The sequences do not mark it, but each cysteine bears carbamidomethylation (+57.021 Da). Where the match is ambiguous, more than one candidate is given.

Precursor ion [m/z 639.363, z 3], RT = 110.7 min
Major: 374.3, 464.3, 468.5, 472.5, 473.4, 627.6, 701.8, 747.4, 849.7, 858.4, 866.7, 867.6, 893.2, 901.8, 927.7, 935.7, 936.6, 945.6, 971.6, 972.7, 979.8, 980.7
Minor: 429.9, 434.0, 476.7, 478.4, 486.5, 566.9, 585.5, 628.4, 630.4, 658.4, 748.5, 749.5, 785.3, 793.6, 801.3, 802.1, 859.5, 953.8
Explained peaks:
- y3, 374.3
- b8++, 429.9
- y12+++, 468.5
- y8++, 473.4
- b9++ or a5, 486.5
- b11++, 585.5
- y6, 747.4
- y6 iso1, 748.5
- y14++, 802.1
- b8 or y15++, 858.4
- y16++, 901.8
- y8, 945.6
- b9, 971.6
- b9 iso1, 972.7
ID: ISLSIKDTLPTPFENIK
Chance of being right: 90%
Modified residues: none
Intensity explained: 51%
Protein: Small ribosomal subunit protein bS1 (rpsA, Q99U14)
Species: Staphylococcus aureus
Order not fixed by the main ion series: S2-L3, S4-I5, K6-T8, P10-T11, P12-E14, N15-K17

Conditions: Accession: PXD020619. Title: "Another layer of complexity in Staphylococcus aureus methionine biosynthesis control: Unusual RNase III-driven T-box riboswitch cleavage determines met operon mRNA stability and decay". Species of origin: Staphylococcus aureus subsp. aureus str. Newman. The peptides result from digestion with trypsin. How were the ions fragmented? By CID. The fragment scans are low resolution (about ±0.5 m/z).